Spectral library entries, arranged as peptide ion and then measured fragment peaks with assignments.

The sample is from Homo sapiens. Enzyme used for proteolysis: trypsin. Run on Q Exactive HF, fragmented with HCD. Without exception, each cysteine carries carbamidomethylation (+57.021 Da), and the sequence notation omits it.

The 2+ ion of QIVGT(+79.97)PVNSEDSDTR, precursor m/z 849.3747
[129.066,12%]
[138.055,12%]
[169.134,13%] "int(PV-28)"
[196.145,21%]
[197.129,16%] "int(PV)"
[204.087,6%]
[214.155,51%] "a2"
[224.140,22%] "b2-18"
[240.135,15%]
[242.150,30%] "b2"
[276.167,91%] "y2"
[280.166,11%]
[303.057,7%]
[323.208,12%] "b3-18"
[324.193,12%] "b3-17"
[394.701,29%]
[394.715,11%]
[463.266,27%]
[464.252,16%]
[478.227,24%] "y4"
[593.254,12%] "y5"
[601.770,12%] "y11-98(2+)"
[630.280,25%] "y12-98(2+)"
[791.381,15%]
[809.329,28%] "y7"
[923.371,62%] "y8"
[1022.438,14%] "y9"
[1119.492,100%] "y10"
[1202.528,28%]
[1259.553,31%] "y12-98"
[1358.620,23%] "y13-98"
[1578.738,24%]
[1578.865,30%]
Assignment confidence: secure

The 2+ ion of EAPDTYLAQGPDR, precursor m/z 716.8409
[175.119,33%] "y1"
[213.088,58%] "int(PD)"
[296.125,34%] "int(PDT-18)"
[314.136,40%] "int(PDT)"
[395.470,37%]
[395.484,26%]
[444.221,64%] "y4"
[572.280,31%] "y5"
[643.316,100%] "y6"
[756.401,85%] "y7"
[919.466,37%] "y8"
[1020.512,50%] "y9"
[1135.539,34%] "y10"
Assignment confidence: secure

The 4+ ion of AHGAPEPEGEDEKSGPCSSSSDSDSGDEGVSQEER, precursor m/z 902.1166
[266.125,15%] "b3"
[294.120,2%]
[304.162,14%] "y2"
[309.168,4%] "a4"
[319.152,2%] "b4-18"
[337.162,29%] "b4"
[397.931,3%]
[397.942,4%]
[397.958,4%]
[433.205,16%] "y3"
[528.195,6%] "int(PEGED)"
[561.263,13%] "y4"
[563.258,36%] "b6"
[648.296,100%] "y5"
[747.365,15%] "y6"
[789.353,9%] "b8"
[804.386,60%] "y7"
[846.374,4%] "b9"
[915.420,7%] "y8-18"
[933.429,24%] "y8"
[961.898,4%] "b19(2+)"
[975.418,5%] "b10"
[1048.454,10%] "y9"
[1090.446,11%] "b11"
[1105.479,23%] "y10"
[1106.434,6%] "b22(2+)"
[1186.470,4%]
[1192.509,18%] "y11"
[1207.477,7%] "b24(2+)"
[1219.496,8%] "b12"
[1307.537,5%] "y12"
[1308.533,5%] "y12 iso1"
[1338.016,5%]
[1394.569,5%] "y13"
[1591.671,5%]
[1591.769,8%]
[1591.900,9%]
Assignment confidence: secure